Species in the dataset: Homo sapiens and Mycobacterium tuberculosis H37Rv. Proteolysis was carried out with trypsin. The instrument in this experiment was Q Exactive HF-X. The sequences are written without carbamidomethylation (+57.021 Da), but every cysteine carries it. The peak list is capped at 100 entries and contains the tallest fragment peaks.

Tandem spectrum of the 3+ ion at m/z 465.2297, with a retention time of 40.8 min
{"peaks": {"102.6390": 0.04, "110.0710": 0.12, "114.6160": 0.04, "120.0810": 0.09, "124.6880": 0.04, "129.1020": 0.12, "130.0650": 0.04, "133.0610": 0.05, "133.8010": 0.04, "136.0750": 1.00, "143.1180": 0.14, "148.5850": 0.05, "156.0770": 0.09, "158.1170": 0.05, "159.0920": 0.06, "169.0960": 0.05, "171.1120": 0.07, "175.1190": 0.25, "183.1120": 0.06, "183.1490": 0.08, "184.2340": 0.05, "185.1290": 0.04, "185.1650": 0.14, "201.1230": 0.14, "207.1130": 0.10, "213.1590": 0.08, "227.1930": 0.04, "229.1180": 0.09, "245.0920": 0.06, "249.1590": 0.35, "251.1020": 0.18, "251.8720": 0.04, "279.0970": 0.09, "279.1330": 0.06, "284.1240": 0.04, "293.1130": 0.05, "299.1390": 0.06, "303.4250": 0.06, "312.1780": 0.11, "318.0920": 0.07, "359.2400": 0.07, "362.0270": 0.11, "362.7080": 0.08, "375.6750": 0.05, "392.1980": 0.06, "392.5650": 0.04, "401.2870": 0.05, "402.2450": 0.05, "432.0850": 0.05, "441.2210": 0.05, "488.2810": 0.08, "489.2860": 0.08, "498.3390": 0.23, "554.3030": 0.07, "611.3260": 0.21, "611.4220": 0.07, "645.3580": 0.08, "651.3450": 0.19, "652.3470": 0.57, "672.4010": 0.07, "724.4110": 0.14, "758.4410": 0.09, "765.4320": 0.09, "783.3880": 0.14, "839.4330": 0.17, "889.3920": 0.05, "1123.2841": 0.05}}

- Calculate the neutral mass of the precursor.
  First m/z − 1.00728, then × 3: 1392.667 Da.

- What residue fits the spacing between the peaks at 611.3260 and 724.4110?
  gap=113.0850; residue=leucine or isoleucine (L/I); residue mass=113.0841

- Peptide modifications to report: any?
  None.

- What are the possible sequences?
  1. LDYYDLGIEHR: confident

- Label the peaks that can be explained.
  110.0710 immonium H
136.0750 immonium Y
175.1190 y_1+
201.1230 a_2+
229.1180 b_2+
312.1780 y_2+
362.7080 y_6++
441.2210 y_3+
554.3030 y_4+
611.3260 y_5+
724.4110 y_6+
839.4330 y_7+

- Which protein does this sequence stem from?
  Isocitrate dehydrogenase [NADP] 1 (icd-1, P9WKL1, Mycobacterium tuberculosis), residues 42 to 52.

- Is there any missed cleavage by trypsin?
  It has none.

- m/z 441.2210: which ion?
  m/z 441.2210 is due to y_3+, that is, the last 3 residues (EHR), charge 1+.